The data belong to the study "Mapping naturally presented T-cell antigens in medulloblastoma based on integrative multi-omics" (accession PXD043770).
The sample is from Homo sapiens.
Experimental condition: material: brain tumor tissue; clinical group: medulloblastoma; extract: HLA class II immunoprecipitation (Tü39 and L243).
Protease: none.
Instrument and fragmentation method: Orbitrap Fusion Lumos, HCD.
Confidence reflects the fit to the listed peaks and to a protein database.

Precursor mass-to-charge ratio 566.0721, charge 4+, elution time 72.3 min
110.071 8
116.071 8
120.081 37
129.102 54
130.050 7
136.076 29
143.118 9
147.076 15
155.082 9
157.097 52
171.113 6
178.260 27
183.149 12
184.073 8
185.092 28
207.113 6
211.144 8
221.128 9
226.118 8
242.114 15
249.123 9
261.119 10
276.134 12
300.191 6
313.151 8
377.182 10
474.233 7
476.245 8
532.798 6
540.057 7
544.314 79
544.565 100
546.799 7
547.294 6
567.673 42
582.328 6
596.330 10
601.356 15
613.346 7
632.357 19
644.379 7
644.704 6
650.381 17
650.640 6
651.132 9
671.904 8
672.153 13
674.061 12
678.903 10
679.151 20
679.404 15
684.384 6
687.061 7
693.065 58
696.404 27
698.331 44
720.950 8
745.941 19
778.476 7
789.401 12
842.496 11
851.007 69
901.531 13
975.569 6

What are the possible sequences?
SPGAFTPLVKLERLYLSKNQ, probability 0.99

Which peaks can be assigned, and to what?
Imm-F (120.081); y1-17 (130.050); Imm-Y (136.076); y1 (147.076); int(PG) (155.082); a2 (157.097); int(PL-28) (183.149); b2 (185.092); int(PL) (211.144); int(FT-28) (221.128); int(PGA) (226.118); b3 (242.114); int(FT) (249.123); y2 (261.119); int(GAF) (276.134); b4 (313.151); int(GAFT) (377.182); int(PGAFT) (474.233); y4 (476.245); y19(4+) (544.314); y19(4+) iso1 (544.565); y14(3+) (567.673); y15(3+) (601.356); y10(2+) (632.357); y16(3+) (650.381); y17(3+) (674.061); y18(3+) (693.065); y11(2+) (696.404); y12(2+) (745.941); y14-17(2+) (842.496); y14(2+) (851.007); y15(2+) (901.531)